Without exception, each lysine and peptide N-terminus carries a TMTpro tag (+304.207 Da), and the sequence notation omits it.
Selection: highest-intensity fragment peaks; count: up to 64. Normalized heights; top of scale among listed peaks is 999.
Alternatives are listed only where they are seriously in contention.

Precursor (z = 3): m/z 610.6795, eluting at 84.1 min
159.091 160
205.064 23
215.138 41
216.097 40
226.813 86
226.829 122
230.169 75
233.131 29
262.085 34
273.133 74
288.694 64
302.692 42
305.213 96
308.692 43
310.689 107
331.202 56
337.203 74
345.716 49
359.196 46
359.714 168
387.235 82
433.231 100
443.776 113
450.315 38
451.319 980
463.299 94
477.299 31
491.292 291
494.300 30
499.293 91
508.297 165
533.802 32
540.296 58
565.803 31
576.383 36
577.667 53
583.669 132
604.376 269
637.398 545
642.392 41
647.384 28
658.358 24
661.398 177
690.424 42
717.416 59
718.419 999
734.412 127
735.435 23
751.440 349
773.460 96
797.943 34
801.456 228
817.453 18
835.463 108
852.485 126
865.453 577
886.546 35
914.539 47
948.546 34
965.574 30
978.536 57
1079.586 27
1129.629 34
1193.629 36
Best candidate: WLGGM(ox)LTNWK (confident)
Modified residues: oxidation on M5
Elemental formula: C73[13C]14H134N16[15N]4O20S
Calculated mass: 1829.0155 Da
Matched intensity: 72%
Cleavages seen: 9 of 9
Observed mass: 1829.017 Da
Stretches of unproven order: none
Fragment assignments: b4+ (718.419), y1+ (451.319), b5+ (865.453), y2+ (637.398), y3+ (751.440), b1+ (491.292), b2+ (604.376), b5-CH4SO+ (801.456), b3+ (661.398), Imm-W (159.091), y3-NH3+ (734.412), y4+ (852.485), y4-NH3+ (835.463), y2-NH3++ (310.689), tag ion (305.213), a1+ (463.299), b6+ (978.536), b6-CH4SO+ (914.539), a4+ (690.424), int. LT (215.138), int. TN (216.097), b8+ (1193.629), a2+ (576.383), int. GGM(ox) (262.085), b8-CH4SO+ (1129.629), y5-NH3+ (948.546), y5+ (965.574), b7+ (1079.586), int. GM(ox) (205.064)

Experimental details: Protein digestion was performed with trypsin. For these measurements the instrument was Orbitrap Fusion Lumos.